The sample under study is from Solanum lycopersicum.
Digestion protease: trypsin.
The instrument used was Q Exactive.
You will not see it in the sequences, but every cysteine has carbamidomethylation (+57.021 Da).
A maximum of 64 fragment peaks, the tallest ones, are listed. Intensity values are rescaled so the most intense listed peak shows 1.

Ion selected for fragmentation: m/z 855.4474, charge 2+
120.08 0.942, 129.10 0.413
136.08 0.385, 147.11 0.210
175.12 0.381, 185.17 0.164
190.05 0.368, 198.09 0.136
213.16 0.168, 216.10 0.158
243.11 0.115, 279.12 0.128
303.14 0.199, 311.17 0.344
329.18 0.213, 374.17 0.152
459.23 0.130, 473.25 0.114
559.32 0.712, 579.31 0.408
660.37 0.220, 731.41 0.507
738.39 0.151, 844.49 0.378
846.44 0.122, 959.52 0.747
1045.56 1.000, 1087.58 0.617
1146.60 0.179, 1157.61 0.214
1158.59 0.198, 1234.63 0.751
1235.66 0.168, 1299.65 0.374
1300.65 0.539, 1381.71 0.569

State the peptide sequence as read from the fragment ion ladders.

The precursor, m/z 855.4474 with charge state 2+, has neutral mass 1708.880 Da.

With water plus a proton (19.018) as the starting point, the y ladder from the C-terminus reads:
y1 175.12: +156.10 = R
y? 559.32: +384.20 = a gap, left open
y? 660.37: +101.05 = T
y? 731.41: +71.04 = A
y? 844.49: +113.08 = L/I
y? 959.52: +115.03 = D
y? 1087.58: +128.06 = Q
y? 1234.63: +147.05 = F
y? 1381.71: +147.08 = F
Subtracting the last y ion from MH+: 328.18 = a gap, left open

b ions: N-terminus first, starting mass one proton (1.007):
b2 216.10: +215.09 = a gap that fits N + T, or Q + S (order open)
b3 329.18: +113.08 = L/I

These steps get as far as <gap 215.09>LFFQDLAT<gap 384.20>R, leaving the gaps open. Any L could be I.

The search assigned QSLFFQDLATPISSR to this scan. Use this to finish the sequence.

215.09 = QS (calculated 215.091)
384.20 = PISS (calculated 384.201)
Total: 1708.878 Da calculated, 1708.880 Da from the precursor.

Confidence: 0.99
Peak identities:
mz,ion
120.08,imm. F
175.12,y1
198.09,b2-H2O
216.10,b2
311.17,b3-H2O
329.18,b3
459.23,b4-NH3
559.32,y5
660.37,y6
731.41,y7
844.49,y8
846.44,precursor-H2O++
959.52,y9
1087.58,y10
1234.63,y11
1381.71,y12